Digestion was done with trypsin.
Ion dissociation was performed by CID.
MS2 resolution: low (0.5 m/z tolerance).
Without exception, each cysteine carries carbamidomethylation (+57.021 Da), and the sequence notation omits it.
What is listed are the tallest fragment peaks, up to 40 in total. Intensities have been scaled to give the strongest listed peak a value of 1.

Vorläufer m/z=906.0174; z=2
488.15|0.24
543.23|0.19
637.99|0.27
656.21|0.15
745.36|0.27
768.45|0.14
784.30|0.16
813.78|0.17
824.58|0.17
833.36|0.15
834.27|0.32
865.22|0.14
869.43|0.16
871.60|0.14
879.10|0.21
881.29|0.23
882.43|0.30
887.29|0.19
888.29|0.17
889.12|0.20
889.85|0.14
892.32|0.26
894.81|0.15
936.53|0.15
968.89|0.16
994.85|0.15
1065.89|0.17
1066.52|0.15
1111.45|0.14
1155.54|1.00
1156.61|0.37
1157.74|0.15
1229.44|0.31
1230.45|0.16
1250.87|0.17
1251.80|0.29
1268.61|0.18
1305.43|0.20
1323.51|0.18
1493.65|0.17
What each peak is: y5 488.15; y8 +GSI 745.36; y12 1155.54; y13 +L 1268.61; y16++ +TQE 813.78; b5 543.23; b6 +L 656.21; b10 1066.52; b13 +GSI 1323.51; b15 +GL 1493.65; b9-NH3 936.53; y12 isotope 1156.61
Candidate sequences:
1) AITQELPSLLGSIGLGKN | 0.85
2) another sequence or form | 0.15
Modified residues: none; Formula: C80H139N21O26; Monoisotopic mass: 1810.0200 Da; Mass error: +0.1 ppm; Explained intensity: 37%; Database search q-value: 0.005; Termini: one end was not made by the enzyme; Order taken from the database: A1-I2, T3-E5, P7-L10, G11-I13, G14-L15, G16-N18